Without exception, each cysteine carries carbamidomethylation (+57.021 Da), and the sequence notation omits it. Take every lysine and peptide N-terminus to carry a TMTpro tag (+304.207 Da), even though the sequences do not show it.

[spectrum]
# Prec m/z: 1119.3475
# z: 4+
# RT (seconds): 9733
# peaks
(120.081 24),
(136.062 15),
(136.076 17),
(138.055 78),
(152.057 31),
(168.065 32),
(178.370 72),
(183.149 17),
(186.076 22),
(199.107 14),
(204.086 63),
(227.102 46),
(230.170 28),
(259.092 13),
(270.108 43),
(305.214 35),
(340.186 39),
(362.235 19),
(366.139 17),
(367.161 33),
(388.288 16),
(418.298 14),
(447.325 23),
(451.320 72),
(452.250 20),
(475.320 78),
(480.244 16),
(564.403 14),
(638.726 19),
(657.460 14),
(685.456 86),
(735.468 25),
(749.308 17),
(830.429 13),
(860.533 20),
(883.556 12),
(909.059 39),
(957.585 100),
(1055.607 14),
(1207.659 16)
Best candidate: GIPLPTGDT[Phospho]S[Phospho]PEPELLPGDPLPPPKEVINGNIK, strong, 90%
Calculated mass: 4473.3671 Da; Explained intensity: 59%; Cleavages seen: 11 of 32; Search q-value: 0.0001; Species: Mus musculus; Stretches of unproven order: P3-L4, P5-T6, G7-D8, T9-L21, P24-N29, G30-N31
Annotation:
199.107,int PT
227.102,int PE
270.108,int PGD
305.214,cleaved tag
340.186,int PEL
362.235,b1
367.161,int PGDP
447.325,a2
451.320,y1
475.320,b2
480.244,int PGDPL
564.403,y2
638.726,y12³⁺
657.460,a4
685.456,b4
735.468,y4
860.533,y10²⁺
883.556,b6
909.059,y11²⁺
957.585,y12²⁺
1055.607,b8

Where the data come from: The origin of the sample is Mus musculus. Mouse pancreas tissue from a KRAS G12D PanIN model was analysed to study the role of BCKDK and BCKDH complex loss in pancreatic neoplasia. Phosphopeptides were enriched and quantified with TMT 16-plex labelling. Sample details: material: pancreas tissue; extract: phosphopeptide enrichment (Fe-NTA). Peptides were produced with trypsin as the protease. Precursors were fragmented using HCD; instrument: Orbitrap Fusion Lumos.